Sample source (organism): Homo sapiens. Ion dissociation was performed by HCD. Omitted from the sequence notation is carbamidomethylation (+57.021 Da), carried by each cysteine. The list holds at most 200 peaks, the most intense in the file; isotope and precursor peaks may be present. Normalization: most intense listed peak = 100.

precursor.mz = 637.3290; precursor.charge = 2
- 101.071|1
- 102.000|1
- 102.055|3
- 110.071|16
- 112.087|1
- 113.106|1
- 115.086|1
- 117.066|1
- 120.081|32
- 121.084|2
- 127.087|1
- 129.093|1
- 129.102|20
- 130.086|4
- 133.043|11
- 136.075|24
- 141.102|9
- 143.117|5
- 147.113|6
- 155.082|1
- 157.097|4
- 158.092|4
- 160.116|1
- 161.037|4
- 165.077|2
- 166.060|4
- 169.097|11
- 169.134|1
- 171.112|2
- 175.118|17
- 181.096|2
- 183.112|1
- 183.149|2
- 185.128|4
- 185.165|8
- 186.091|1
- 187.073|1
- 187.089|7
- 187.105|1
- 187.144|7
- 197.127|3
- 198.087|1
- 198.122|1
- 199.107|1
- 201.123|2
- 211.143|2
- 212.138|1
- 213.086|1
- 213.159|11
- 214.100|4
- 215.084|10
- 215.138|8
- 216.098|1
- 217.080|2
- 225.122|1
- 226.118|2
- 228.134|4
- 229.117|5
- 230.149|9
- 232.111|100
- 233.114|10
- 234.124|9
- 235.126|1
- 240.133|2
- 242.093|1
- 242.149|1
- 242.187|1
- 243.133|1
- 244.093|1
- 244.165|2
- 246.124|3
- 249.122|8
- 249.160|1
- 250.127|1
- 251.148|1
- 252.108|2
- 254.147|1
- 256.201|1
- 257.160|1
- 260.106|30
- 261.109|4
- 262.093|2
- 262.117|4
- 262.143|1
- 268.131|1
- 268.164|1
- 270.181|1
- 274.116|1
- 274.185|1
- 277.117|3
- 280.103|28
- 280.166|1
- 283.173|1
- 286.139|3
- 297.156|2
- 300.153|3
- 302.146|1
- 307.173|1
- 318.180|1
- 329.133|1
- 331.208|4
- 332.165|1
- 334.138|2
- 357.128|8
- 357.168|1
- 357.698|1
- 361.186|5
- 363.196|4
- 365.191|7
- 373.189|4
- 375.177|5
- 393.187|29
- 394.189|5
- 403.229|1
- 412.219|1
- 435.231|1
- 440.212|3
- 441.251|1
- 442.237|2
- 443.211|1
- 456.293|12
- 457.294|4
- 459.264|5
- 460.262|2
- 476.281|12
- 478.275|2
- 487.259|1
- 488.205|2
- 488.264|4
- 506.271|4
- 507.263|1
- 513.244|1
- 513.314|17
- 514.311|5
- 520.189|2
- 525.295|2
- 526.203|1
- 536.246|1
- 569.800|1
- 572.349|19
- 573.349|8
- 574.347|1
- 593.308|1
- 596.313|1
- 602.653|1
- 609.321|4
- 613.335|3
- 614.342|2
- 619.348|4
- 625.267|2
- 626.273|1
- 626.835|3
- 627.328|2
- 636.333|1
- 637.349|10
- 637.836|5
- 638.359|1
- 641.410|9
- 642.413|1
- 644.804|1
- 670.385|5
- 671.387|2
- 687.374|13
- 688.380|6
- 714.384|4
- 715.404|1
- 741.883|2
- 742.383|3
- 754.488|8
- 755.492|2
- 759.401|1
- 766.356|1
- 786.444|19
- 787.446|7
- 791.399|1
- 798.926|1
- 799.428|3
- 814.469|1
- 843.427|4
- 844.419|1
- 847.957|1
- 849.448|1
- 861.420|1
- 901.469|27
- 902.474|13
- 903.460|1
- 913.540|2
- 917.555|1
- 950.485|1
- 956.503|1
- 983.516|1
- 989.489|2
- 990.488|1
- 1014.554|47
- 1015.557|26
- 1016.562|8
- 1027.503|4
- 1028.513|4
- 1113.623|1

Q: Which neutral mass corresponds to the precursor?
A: 1272.643 Da. Working: subtract the proton mass 1.00728 from the m/z, then multiply by 2.

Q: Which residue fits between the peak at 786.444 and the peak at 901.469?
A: The spacing comes out at 115.025. That corresponds to aspartate (D), residue mass 115.027.

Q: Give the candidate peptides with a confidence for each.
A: CVLDVDLQGVR (prob. 99%)

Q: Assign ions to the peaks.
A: 175.118 = y1 | 274.185 = y2 | 331.208 = y3 | 459.264 = y4 | 572.349 = y5 | 687.374 = y6 | 786.444 = y7 | 901.469 = y8 | 1014.554 = y9 | 1113.623 = y10 | 260.106 = b2 | 373.189 = b3 | 158.092 = y1-NH3 | 257.160 = y2-NH3 | 442.237 = y4-NH3 | 242.093 = b2-H2O | 133.043 = a1 | 232.111 = a2 | 443.211 = int(LDVD) | 101.071 = Imm-Q | 112.087 = Imm-R-NH3 | 233.114 = a2 isotope | 261.109 = b2 isotope | 573.349 = y5 isotope | 688.380 = y6 isotope | 787.446 = y7 isotope | 902.474 = y8 isotope | 1015.557 = y9 isotope | 1016.562 = y9 2nd isotope